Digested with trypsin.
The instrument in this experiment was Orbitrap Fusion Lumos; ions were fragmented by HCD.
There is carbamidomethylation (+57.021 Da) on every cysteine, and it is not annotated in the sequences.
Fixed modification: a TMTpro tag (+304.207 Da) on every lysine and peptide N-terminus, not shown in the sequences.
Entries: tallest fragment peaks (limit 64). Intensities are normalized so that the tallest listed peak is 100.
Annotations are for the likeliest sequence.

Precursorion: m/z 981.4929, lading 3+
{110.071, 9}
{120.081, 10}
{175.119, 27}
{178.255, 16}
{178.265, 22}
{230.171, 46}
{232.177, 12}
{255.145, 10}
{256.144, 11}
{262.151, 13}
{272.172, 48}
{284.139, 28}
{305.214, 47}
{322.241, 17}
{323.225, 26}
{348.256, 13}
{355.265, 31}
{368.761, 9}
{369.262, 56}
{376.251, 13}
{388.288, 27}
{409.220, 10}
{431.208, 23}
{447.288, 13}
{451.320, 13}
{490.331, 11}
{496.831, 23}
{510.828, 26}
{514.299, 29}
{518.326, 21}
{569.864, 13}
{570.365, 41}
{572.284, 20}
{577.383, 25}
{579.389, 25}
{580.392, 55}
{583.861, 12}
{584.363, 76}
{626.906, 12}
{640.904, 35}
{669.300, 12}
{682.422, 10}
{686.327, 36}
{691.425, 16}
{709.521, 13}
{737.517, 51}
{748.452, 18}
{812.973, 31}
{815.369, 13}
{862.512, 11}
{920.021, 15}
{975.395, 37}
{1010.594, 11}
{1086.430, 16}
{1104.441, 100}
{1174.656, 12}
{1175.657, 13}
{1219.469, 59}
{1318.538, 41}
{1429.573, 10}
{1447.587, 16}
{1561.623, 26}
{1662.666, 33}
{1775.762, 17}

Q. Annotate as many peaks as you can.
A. imm F 120.08 | y1 175.12 | int. PW-CO 256.14 | y2 262.15 | int. PW 284.14 | cleaved tag 305.21 | b1^2+ 369.26 | y3 409.22 | int. PWF 431.21 | b3^2+ 510.83 | y4 572.28 | b4^2+ 584.36 | b5^2+ 640.90 | y5-NH3 669.30 | b6-H2O^2+ 682.42 | y5 686.33 | b6^2+ 691.43 | a1 709.52 | b1 737.52 | b7^2+ 748.45 | b8^2+ 812.97 | y6 815.37 | b9^2+ 862.51 | b10^2+ 920.02 | y7 975.40 | y8-H2O 1086.43 | y8 1104.44 | y9 1219.47 | y10 1318.54 | y11-H2O 1429.57 | y11 1447.59 | y12 1561.62 | y13 1662.67 | y14 1775.76

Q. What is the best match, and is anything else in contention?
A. KPWFLTNEVDECENYFSR
Est. probability: 99%

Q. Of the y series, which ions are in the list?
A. y1, y2, y3, y4, y5, y6, y7, y8, y9, y10, y11, y12, y13 and y14.

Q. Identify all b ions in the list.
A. b1, b3, b4, b5, b6, b7, b8, b9 and b10.

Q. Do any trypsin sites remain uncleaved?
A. None were missed.